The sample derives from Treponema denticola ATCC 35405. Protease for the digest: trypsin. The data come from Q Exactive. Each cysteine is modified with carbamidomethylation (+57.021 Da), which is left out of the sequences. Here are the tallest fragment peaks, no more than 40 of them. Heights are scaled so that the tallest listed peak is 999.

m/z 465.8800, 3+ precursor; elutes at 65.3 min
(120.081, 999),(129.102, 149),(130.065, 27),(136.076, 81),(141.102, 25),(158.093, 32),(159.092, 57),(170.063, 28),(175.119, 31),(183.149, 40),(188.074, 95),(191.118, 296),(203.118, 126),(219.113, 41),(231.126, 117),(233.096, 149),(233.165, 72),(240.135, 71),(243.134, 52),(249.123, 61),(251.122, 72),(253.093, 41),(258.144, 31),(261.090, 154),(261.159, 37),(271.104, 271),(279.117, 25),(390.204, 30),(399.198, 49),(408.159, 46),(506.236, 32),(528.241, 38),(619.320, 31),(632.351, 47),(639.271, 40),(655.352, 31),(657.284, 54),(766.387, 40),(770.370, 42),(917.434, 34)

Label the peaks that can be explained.
120.081: immonium F; 191.118: a(2); 219.113: b(2); 233.096: int ME-CO; 233.165: int FL-CO; 240.135: int EK-H2O; 243.134: int LE; 251.122: int FM-CO; 253.093: y(2)-H2O; 258.144: int EK; 261.090: int ME; 261.159: int FL; 271.104: y(2); 279.117: int FM; 390.204: int EFL; 399.198: y(3); 408.159: int FME; 528.241: y(4); 639.271: y(5)-H2O; 657.284: y(5); 770.370: y(6); 917.434: y(7)

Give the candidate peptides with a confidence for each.
1. AFMEFLEEKHD [0.99]

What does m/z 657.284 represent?
The signal at m/z 657.284 is annotated y(5): the last 5 residues (EEKHD), charge 1+.

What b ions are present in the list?
b2.

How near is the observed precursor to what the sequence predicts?
Computed m/z 465.8798, giving +0.4 ppm error.